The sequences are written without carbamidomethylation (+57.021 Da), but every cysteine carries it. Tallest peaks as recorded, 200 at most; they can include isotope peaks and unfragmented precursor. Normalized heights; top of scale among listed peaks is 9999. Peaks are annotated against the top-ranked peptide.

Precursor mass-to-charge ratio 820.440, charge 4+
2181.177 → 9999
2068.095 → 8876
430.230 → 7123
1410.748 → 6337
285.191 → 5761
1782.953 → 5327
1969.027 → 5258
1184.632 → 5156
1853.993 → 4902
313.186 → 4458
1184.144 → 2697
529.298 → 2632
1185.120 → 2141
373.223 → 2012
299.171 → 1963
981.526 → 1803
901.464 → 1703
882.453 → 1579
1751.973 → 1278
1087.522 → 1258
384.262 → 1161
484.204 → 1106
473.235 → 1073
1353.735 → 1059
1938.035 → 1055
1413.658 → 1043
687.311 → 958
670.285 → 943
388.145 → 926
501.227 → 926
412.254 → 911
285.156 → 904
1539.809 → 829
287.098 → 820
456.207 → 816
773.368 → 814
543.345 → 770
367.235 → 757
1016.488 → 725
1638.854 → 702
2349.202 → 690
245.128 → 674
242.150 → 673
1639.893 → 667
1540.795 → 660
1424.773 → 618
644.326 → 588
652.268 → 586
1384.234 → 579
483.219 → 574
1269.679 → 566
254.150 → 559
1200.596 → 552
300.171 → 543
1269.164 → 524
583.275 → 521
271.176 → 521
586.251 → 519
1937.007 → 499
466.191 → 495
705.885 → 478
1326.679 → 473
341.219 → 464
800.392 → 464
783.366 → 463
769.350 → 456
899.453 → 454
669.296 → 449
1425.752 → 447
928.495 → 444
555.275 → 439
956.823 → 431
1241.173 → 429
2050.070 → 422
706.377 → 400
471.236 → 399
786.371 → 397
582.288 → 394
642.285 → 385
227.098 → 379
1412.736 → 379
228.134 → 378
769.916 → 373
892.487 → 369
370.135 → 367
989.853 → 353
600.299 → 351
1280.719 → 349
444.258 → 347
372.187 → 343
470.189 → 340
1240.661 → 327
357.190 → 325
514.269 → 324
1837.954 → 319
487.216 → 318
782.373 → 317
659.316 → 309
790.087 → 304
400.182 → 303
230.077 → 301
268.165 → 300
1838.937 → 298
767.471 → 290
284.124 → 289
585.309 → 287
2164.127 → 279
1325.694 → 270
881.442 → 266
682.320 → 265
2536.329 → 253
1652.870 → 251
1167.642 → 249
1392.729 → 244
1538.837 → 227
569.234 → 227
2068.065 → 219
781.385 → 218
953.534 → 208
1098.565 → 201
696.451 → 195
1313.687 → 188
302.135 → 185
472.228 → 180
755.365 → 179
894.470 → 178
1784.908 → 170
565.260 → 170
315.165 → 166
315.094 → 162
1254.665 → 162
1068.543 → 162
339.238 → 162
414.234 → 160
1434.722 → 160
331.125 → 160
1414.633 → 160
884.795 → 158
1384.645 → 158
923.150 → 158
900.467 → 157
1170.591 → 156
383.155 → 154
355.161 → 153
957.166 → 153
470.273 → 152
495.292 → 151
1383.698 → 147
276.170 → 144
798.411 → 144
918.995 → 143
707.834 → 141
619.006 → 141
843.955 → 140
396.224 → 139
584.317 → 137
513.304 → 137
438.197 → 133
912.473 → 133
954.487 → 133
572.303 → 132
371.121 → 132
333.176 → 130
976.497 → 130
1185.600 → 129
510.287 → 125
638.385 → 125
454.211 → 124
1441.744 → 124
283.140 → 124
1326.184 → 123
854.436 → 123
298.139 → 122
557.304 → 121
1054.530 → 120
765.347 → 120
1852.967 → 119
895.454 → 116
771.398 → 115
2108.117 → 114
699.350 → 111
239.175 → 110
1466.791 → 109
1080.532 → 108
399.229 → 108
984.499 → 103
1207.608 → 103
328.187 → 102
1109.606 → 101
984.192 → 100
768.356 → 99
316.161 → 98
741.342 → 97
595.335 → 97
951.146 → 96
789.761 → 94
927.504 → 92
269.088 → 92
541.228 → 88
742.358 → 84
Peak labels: 230.077 (internal-DN), 242.150 (internal-GAI), 245.128 (internal-PF), 276.170 (internal-FK), 284.124 (internal-DAP), 285.156 (internal-NGL), 285.191 (a4), 287.098 (internal-DNG), 300.171 (internal-LW), 313.186 (b4), 315.165 (y3-H2O), 328.187 (internal-IVD), 331.125 (internal-TDN), 333.176 (y3), 339.238 (internal-KPL), 341.219 (internal-GAIV), 357.190 (internal-GLW), 373.223 (internal-PFK), 384.262 (a5), 388.145 (internal-TDNG), 400.182 (internal-DNGL), 412.254 (b5), 430.230 (y4), 444.258 (internal-APFK), 470.273 (internal-GLWI), 471.236 (internal-NGLW), 495.292 (b6-H2O), 513.304 (b6), 514.269 (internal-WIVD), 529.298 (y5), 638.385 (internal-PLLADK), 644.326 (y6), 705.885 (y13 2+), 755.365 (y7-H2O), 769.916 (y14 2+), 773.368 (y7), 781.385 (b9-H2O), 782.373 (b9-NH3), 789.761 (y21 3+), 894.470 (b10-H2O), 895.454 (b10-NH3), 901.464 (y8), 912.473 (b10), 918.995 (y17-NH3 2+), 927.504 (y17 2+), 976.497 (y18-NH3 2+), 1016.488 (y9), 1080.532 (b11-H2O), 1087.522 (y10), 1098.565 (b11), 1184.144 (y21 2+), 1200.596 (y11), 1240.661 (y22 2+), 1241.173 (y22 2+ iso1), 1269.164 (y23 2+), 1313.687 (y12), 1383.698 (y25 2+), 1392.729 (y13-H2O), 1410.748 (y13), 1425.752 (b14), 1538.837 (y14), 1782.953 (y16), 1853.993 (y17), 1969.027 (y18), 2050.070 (y19-H2O), 2068.095 (y19), 2164.127 (y20-NH3), 2181.177 (y20)
Proposed sequence: AGAIVTDNGLWIVDAPFKPLLADKEDVPEGK (prob. 99%)
Modifications: none | Molecular formula: C150H236N36O46 | Calculated monoisotopic mass: 3277.7234 Da | Share of listed intensity explained: 61% | Backbone bonds with an ion: 23 of 30 | Source protein: Ribose-5-phosphate isomerase (SMACR_12866, A0A8S8ZPQ9) | Position in protein: 295-325 | Residues the ladder does not order: A1-I4, D7-N8, P16-F17, E29-K31

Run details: Organism of origin: Sordaria macrospora. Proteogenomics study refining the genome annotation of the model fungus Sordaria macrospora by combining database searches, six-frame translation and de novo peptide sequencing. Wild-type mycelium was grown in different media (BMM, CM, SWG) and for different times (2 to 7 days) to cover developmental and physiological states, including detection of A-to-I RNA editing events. Recorded for this sample: strain: R19027 (wild type); genotype: wild type; genome: PRJNA391581; material: mycelium; time: 7 days; medium: BMM liquid medium; method: trypsin digestion, pH 8. The digestion used trypsin.